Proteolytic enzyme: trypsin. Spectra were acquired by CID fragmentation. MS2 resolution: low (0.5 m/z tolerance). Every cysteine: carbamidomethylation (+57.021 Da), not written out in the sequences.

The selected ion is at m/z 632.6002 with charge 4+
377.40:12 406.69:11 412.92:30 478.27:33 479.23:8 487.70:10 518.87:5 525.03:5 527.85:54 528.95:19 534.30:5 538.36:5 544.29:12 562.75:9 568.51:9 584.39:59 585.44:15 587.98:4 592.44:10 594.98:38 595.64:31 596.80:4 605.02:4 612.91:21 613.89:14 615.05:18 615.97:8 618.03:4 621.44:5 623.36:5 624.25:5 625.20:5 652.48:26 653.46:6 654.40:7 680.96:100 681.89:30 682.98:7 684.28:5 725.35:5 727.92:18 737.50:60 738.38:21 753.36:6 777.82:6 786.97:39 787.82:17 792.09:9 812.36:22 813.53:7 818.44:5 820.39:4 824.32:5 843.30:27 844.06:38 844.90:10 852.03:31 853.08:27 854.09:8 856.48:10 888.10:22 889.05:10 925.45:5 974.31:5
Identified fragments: 652.48 y11^2+; 680.96 y12^2+ +G; 737.50 y13^2+ +I; 786.97 y14^2+ +V; 888.10 y16^2+ +AM; 592.44 y16^3+; 654.40 b6; 753.36 b7 +V; 377.40 b7^2+; 412.92 b8^2+ +A; 478.27 b9^2+ +M; 527.85 b10^2+ +V; 584.39 b11^2+ +I; 612.91 b12^2+ +G
Match: MRPLGVVAMVIGIDEEKGPQLFK
Match confidence: 90%
Modifications: none
Elemental formula: C114H191N29O31S2
Theoretical neutral mass: 2526.3702 Da
Precursor mass error: +0.6 ppm
Cleavages seen: 7 of 22
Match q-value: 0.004
Neutral mass: 2526.372 Da
Stretches of unproven order: M1-V6, I13-K23